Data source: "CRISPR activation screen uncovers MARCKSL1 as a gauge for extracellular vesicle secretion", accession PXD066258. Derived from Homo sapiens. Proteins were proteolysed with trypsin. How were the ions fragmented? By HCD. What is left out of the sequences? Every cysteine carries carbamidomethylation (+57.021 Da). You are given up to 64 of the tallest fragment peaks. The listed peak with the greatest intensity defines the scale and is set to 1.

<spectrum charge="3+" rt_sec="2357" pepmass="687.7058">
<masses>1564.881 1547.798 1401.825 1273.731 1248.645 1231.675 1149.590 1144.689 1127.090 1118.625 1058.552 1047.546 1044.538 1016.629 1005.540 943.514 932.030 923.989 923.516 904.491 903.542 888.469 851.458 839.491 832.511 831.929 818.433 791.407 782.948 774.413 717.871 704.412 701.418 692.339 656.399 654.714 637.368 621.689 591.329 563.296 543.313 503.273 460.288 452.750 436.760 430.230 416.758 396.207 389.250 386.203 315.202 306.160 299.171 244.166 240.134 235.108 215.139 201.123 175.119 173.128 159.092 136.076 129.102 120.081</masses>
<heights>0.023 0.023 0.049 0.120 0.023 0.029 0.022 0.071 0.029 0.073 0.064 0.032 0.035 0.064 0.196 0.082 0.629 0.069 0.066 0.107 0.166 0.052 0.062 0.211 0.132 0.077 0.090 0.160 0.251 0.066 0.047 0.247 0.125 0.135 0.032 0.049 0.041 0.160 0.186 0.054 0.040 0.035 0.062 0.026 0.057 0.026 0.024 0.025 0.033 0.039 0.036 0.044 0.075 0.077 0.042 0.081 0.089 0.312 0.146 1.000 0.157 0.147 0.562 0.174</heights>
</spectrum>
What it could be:
1. SIAFKNQTLTDWLLDAPK	probable, 90%
Modified residues: none
Calculated mass: 2060.0942 Da
Bonds covered: 7 of 17
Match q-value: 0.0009
Protein match: Synaptojanin-1 (SYNJ1, O43426)
Species: Homo sapiens
Precursor neutral mass: 2060.096 Da
Fragment annotation:
- 120.08: F immonium
- 129.10: y_1-H2O
- 159.09: W immonium
- 173.13: a_2
- 201.12: b_2
- 244.17: y_2
- 315.20: y_3
- 430.23: y_4
- 543.31: y_5
- 656.40: y_6
- 1058.55: y_9